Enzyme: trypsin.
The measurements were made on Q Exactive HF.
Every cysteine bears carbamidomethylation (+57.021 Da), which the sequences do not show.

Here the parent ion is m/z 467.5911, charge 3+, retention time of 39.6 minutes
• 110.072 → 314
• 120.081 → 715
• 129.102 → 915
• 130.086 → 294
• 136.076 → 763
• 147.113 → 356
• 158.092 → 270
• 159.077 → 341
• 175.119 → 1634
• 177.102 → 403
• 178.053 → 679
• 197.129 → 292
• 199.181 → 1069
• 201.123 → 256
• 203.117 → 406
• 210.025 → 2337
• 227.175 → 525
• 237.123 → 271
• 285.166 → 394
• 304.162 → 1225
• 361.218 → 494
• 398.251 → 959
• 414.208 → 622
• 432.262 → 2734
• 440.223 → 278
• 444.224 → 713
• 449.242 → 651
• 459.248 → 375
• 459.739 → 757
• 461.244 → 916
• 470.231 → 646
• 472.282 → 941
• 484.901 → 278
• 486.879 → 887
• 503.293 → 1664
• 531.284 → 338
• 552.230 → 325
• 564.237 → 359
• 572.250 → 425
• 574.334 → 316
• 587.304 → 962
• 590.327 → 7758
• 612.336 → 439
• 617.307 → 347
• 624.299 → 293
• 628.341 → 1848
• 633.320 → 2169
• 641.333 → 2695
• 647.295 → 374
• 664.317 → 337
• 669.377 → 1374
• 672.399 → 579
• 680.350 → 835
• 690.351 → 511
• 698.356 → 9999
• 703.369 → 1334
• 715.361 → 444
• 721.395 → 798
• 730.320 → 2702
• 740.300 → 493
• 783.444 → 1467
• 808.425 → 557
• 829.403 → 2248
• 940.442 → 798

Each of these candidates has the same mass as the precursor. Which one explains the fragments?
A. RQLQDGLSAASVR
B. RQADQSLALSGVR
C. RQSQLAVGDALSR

A

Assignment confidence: 99%
Fragment ions: y1-NH3 (158.092), internal SA (159.077), y1 (175.119), internal LS (201.123), b2 (285.166), y3 (361.218), b3 (398.251), y4 (432.262), y5 (503.293), y6 (590.327), b5 (641.333), b6-H2O (680.350), b6 (698.356)